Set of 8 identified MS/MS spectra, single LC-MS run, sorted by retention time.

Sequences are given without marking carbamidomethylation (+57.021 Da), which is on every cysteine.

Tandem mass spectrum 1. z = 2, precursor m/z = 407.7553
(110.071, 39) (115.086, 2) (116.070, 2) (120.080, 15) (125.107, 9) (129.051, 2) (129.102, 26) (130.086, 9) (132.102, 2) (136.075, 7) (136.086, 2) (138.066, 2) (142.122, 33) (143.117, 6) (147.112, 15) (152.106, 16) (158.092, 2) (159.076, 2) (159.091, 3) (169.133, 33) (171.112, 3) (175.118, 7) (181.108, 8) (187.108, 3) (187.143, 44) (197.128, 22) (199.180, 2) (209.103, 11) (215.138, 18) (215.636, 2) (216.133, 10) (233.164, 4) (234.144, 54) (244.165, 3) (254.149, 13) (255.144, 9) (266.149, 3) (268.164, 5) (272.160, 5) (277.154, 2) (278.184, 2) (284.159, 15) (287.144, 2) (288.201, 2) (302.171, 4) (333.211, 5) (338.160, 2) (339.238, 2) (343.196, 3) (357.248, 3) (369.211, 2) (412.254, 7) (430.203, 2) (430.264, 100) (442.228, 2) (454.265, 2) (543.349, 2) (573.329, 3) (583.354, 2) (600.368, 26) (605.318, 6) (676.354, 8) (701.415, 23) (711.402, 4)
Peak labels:
| m/z | ion |
|---|---|
| 430.264 | y4 |
| 234.144 | y2 |
| 187.143 | a2 |
| 600.368 | y6 |
| 129.102 | y1-H2O |
| 701.415 | y7 |
| 197.128 | b2-H2O |
| 215.138 | b2 |
| 284.159 | internal-PVS |
| 147.112 | y1 |
| 254.149 | b3-H2O |
| 216.133 | y2-H2O |
| 130.086 | y1-NH3 |
| 412.254 | y4-H2O |
| 143.117 | internal-GI-CO |
| 268.164 | internal-GIP |
| 272.160 | b3 |
| 333.211 | y3 |
| 266.149 | internal-PVS-H2O |
| 244.165 | a3 |
| 187.108 | internal-VS |
| 171.112 | internal-GI |
| 215.636 | y4^2 |
| 159.076 | internal-TG |
| 369.211 | internal-TGIP |
| 543.349 | y5 |
Possible identities: {"LTGIPVSK": 0.99}
Formula: C37H67N9O11; Monoisotopic mass: 813.4960 Da; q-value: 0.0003; From protein: Chaperone ATPase (DASC09_013090, A0AAV5QGY0)

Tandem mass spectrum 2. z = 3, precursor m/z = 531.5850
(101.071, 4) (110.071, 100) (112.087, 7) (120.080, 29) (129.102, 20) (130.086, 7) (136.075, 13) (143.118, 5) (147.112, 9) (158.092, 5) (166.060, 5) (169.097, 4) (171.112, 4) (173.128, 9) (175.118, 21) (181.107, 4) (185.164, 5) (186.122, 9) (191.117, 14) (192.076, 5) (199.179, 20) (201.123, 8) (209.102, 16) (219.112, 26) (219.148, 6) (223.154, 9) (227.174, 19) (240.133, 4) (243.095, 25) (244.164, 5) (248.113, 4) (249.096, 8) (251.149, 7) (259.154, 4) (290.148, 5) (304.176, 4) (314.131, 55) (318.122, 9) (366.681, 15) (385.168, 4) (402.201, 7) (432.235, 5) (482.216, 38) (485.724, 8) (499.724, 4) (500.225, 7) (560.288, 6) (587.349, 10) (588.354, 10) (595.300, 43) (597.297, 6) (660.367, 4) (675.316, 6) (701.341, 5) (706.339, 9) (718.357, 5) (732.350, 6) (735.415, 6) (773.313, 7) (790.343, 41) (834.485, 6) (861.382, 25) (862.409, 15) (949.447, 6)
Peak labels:
| m/z | ion |
|---|---|
| 110.071 | imm. H |
| 595.300 | y4 |
| 790.343 | b6 |
| 482.216 | y3 |
| 120.080 | imm. F |
| 861.382 | b7 |
| 175.118 | y1 |
| 209.102 | internal-AH |
| 366.681 | y5^2 |
| 223.154 | internal-HI-CO |
| 318.122 | y2-NH3 |
| 773.313 | b6-NH3 |
| 402.201 | y6^2 |
| 112.087 | imm. R-NH3 |
| 251.149 | internal-HI |
| 560.288 | b4 |
| 675.316 | b5 |
| 158.092 | y1-NH3 |
| 432.235 | b3 |
| 499.724 | b8^2 |
| 101.071 | imm. Q |
| 304.176 | b2 |
| 181.107 | internal-AH-CO |
Possible identities: {"RFQQDDAHIFCR": 0.99}
Formula: C68H101N23O20S; Monoisotopic mass: 1591.7314 Da; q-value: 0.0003; From protein: Threonine--tRNA ligase, cytoplasmic (DASC09_049320, A0AAV5QSP4)

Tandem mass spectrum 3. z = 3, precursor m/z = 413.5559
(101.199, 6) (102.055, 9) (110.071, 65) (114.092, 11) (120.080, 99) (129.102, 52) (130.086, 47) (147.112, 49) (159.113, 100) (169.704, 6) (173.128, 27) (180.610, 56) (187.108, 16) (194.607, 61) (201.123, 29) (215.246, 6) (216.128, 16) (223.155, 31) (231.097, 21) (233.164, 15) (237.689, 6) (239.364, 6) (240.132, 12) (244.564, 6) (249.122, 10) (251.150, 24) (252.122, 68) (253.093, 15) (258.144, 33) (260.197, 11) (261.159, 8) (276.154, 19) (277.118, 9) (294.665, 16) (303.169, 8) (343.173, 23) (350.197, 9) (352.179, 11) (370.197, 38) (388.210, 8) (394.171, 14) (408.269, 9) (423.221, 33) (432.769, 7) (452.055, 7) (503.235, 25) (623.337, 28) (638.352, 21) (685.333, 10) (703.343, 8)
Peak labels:
| m/z | ion |
|---|---|
| 120.080 | imm. F |
| 252.122 | b4^2 |
| 110.071 | imm. H |
| 194.607 | b3^2 |
| 129.102 | y1-H2O |
| 147.112 | y1 |
| 130.086 | y1-NH3 |
| 370.197 | b3-H2O |
| 423.221 | y3 |
| 258.144 | y2-H2O |
| 223.155 | a2 |
| 201.123 | internal-LS |
| 623.337 | y5 |
| 173.128 | internal-LS-CO |
| 503.235 | b4 |
| 251.150 | b2 |
| 343.173 | b6-H2O^2 |
| 276.154 | y2 |
| 253.093 | internal-HD |
| 233.164 | internal-LF-CO |
| 352.179 | b6^2 |
| 685.333 | b6-H2O |
| 249.122 | internal-FE-CO |
| 102.055 | imm. E |
| 277.118 | internal-FE |
| 261.159 | internal-LF |
| 703.343 | b6 |
| 388.210 | b3 |
| 303.169 | y5-H2O^2 |
Possible identities: {"HIHDLSLFEK": 0.99}
Formula: C57H87N15O16; Monoisotopic mass: 1237.6455 Da; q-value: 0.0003; From protein: Endoplasmic reticulum-Golgi intermediate compartment protein (DASC09_025650, A0AAV5QLM5)

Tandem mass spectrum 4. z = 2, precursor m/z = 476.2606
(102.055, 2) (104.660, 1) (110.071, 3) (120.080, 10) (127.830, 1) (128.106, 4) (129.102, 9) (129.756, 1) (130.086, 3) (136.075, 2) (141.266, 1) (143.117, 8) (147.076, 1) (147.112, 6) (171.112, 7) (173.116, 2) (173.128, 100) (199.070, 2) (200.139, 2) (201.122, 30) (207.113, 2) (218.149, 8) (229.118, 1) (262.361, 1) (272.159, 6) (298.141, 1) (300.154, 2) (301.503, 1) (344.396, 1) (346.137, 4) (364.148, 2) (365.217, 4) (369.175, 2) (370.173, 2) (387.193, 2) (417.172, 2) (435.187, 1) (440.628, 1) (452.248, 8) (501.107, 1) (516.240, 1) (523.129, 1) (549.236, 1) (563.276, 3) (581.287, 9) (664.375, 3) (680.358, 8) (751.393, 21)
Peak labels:
| m/z | ion |
|---|---|
| 173.128 | a2 |
| 201.122 | b2 |
| 751.393 | y7 |
| 120.080 | imm. F |
| 581.287 | y5 |
| 129.102 | y1-H2O |
| 680.358 | y6 |
| 218.149 | y2 |
| 452.248 | y4 |
| 143.117 | internal-AV-CO |
| 171.112 | internal-AV |
| 272.159 | b3 |
| 147.112 | y1 |
| 365.217 | y3 |
| 346.137 | internal-ESF-H2O |
| 130.086 | y1-NH3 |
| 563.276 | y5-H2O |
| 102.055 | imm. E |
| 200.139 | y2-H2O |
| 364.148 | internal-ESF |
| 300.154 | internal-AVE |
| 435.187 | internal-ESFA |
| 229.118 | internal-VE |
Possible identities: {"SLAVESFAK": 0.99}
Formula: C43H70N10O14; Monoisotopic mass: 950.5073 Da; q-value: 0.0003; From protein: CCT-beta (DASC09_006810, A0AAV5QFC1)

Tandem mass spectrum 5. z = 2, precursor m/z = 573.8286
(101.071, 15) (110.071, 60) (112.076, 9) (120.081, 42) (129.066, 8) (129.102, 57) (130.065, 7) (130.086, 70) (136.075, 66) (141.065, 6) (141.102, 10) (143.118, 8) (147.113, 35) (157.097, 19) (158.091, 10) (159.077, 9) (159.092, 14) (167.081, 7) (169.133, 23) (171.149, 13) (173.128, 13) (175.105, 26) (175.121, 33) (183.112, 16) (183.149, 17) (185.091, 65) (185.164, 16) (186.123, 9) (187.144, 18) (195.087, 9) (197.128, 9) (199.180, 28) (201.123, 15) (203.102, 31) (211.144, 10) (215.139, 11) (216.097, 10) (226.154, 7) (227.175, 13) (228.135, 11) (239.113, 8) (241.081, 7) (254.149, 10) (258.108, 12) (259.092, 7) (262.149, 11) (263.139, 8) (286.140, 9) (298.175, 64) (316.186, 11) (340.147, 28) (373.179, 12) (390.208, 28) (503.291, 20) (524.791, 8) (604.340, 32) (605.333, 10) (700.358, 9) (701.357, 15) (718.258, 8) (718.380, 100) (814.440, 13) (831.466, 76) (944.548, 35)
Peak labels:
| m/z | ion |
|---|---|
| 718.380 | y6 |
| 831.466 | y7 |
| 185.091 | b2-H2O |
| 298.175 | b3-H2O |
| 944.548 | y8 |
| 175.121 | y1 |
| 604.340 | y5 |
| 203.102 | b2 |
| 199.180 | internal-LL-CO |
| 390.208 | y3 |
| 175.105 | a2 |
| 503.291 | y4 |
| 187.144 | internal-TL-CO |
| 183.112 | internal-LS-H2O |
| 701.357 | y6-NH3 |
| 201.123 | internal-LS |
| 101.071 | imm. Q |
| 173.128 | internal-LS-CO |
| 227.175 | internal-LL |
| 814.440 | y7-NH3 |
| 373.179 | y3-NH3 |
| 215.139 | internal-TL |
| 228.135 | internal-LN |
| 316.186 | b3 |
| 216.097 | internal-NT |
| 158.091 | y1-NH3 |
| 197.128 | internal-TL-H2O |
Possible identities: {"TTLLNTLSQR": 0.99}
Formula: C48H87N15O17; Monoisotopic mass: 1145.6404 Da; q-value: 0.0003

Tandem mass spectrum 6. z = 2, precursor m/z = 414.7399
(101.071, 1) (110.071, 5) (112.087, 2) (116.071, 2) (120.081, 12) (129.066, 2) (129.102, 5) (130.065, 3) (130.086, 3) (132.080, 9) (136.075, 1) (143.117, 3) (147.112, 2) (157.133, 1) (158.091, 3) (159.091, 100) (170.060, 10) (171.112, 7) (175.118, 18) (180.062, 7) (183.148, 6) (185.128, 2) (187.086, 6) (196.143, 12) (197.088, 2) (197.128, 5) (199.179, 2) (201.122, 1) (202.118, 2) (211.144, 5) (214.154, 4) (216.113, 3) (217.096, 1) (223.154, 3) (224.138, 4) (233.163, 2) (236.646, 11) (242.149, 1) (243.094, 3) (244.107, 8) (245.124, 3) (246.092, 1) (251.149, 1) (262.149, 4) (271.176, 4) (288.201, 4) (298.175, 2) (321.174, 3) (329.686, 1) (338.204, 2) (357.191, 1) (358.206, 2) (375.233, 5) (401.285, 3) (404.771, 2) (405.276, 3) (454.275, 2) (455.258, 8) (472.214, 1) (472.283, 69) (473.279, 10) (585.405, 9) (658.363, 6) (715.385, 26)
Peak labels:
| m/z | ion |
|---|---|
| 159.091 | imm. W |
| 472.283 | y4 |
| 715.385 | y6 |
| 175.118 | y1 |
| 236.646 | y4^2 |
| 244.107 | internal-GW |
| 455.258 | y4-NH3 |
| 171.112 | b2 |
| 183.148 | internal-PL-CO |
| 658.363 | y5 |
| 375.233 | y3 |
| 211.144 | internal-PL |
| 262.149 | y2 |
| 143.117 | a2 |
| 321.174 | y5-NH3^2 |
| 158.091 | y1-NH3 |
| 216.113 | internal-GW-CO |
| 245.124 | y2-NH3 |
| 454.275 | y4-H2O |
| 298.175 | internal-PLS |
| 112.087 | imm. R-NH3 |
| 358.206 | y3-NH3 |
| 329.686 | y5^2 |
| 357.191 | b3 |
| 201.122 | internal-LS |
Possible identities: {"IGWPLSR": 0.99}
Formula: C39H61N11O9; Monoisotopic mass: 827.4654 Da; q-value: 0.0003; From protein: Translation initiation factor eIF2 subunit alpha (DASC09_025790, A0AAV5QKV1)

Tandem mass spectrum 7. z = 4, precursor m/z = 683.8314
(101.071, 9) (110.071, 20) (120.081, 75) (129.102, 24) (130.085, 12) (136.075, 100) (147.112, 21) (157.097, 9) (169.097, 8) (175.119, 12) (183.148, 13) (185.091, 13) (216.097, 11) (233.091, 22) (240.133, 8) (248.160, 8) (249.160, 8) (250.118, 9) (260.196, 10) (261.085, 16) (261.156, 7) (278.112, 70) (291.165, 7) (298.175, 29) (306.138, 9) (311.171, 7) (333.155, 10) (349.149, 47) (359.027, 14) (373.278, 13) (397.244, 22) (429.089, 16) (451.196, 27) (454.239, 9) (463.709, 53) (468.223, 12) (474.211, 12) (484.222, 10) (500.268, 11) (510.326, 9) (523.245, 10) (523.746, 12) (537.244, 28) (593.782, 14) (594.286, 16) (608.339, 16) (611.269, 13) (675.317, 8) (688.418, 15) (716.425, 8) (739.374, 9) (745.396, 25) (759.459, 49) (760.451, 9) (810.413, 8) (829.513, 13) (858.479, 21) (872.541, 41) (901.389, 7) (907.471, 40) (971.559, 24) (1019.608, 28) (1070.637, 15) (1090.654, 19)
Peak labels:
| m/z | ion |
|---|---|
| 136.075 | imm. Y |
| 120.081 | imm. F |
| 463.709 | b8^2 |
| 907.471 | y9 |
| 537.244 | b9^2 |
| 110.071 | imm. H |
| 594.286 | y21^4 |
| 593.782 | b10^2 |
| 611.269 | b5 |
| 474.211 | b4 |
| 175.119 | y1 |
| 484.222 | y4 |
| 454.239 | y9^2 |
| 306.138 | b5^2 |
| 739.374 | y7 |
| 101.071 | imm. Q |
| 810.413 | y8 |
| 675.317 | b11^2 |
| 240.133 | internal-PAA |
| 311.171 | internal-PAAA |
Possible identities: {"RMADHLSDFLYSQNFPAAAIHGDR": 0.90}
Formula: C120H178N36O36S; Monoisotopic mass: 2731.2925 Da; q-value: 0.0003; From protein: RNA helicase (DASC09_000610, A0AAV5QD93)

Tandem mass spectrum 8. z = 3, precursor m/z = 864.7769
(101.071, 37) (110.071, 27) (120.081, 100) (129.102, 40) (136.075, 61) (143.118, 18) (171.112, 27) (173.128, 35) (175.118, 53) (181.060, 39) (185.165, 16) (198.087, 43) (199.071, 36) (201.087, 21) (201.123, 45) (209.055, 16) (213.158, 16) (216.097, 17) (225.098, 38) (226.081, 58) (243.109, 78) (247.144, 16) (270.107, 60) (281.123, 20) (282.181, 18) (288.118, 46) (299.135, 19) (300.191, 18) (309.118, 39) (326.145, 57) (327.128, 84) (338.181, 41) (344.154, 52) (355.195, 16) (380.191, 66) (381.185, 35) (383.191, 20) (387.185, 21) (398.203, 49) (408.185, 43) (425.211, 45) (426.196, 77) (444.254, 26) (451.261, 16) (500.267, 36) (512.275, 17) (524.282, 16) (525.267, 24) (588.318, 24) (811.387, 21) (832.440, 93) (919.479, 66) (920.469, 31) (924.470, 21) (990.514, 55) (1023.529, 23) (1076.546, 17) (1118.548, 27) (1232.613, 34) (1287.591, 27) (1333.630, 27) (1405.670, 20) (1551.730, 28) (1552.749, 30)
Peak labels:
| m/z | ion |
|---|---|
| 120.081 | imm. F |
| 832.440 | y6 |
| 327.128 | b3-NH3 |
| 243.109 | b2 |
| 426.196 | b4-NH3 |
| 919.479 | y7 |
| 136.075 | imm. Y |
| 270.107 | internal-AES-H2O |
| 226.081 | b2-NH3 |
| 326.145 | b3-H2O |
| 990.514 | y8 |
| 175.118 | y1 |
| 344.154 | b3 |
| 288.118 | internal-AES |
| 201.123 | internal-TV |
| 425.211 | b4-H2O |
| 198.087 | internal-NT-H2O |
| 338.181 | y2 |
| 225.098 | b2-H2O |
| 101.071 | a1 |
| 173.128 | internal-TV-CO |
| 1232.613 | y10 |
| 171.112 | internal-VA |
| 110.071 | imm. H |
| 588.318 | y4 |
| 525.267 | b5-NH3 |
| 1023.529 | b10-H2O |
| 387.185 | internal-VAES |
| 924.470 | b9-H2O |
| 201.087 | internal-AE |
| 811.387 | b8-H2O |
| 282.181 | internal-TVV-H2O |
| 300.191 | internal-TVV |
| 143.118 | internal-VA-CO |
| 216.097 | internal-NT |
| 524.282 | b5-H2O |
| 451.261 | y3 |
| 213.158 | internal-LV |
| 247.144 | internal-VF |
| 185.165 | internal-LV-CO |
Possible identities: {"QNTVVAESLVFATNQASPFHIYR": 0.90}
Formula: C117H178N32O35; Monoisotopic mass: 2591.3132 Da; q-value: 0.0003; From protein: Oxidoreductase (DASC09_000810, A0AAV5QDN1)

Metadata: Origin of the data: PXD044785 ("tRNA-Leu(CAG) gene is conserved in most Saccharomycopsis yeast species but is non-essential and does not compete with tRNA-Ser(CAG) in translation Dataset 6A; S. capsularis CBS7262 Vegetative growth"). Species sampled: Saccharomycopsis capsularis. Cells scraped from YPD agar; Preomics iST lysis, LysC/trypsin digestion, optional iST column fractionation; C18 nanoLC (60 min for fractions, 180 min for whole lysate) on Q Exactive, DDA top-12 HCD. Experimental condition: strain: CBS7262; material: cells; time: vegetative growth, 3 days; medium: YPD agar. Digestion was done with trypsin. Fragmentation was carried out by HCD, with Q Exactive as the instrument.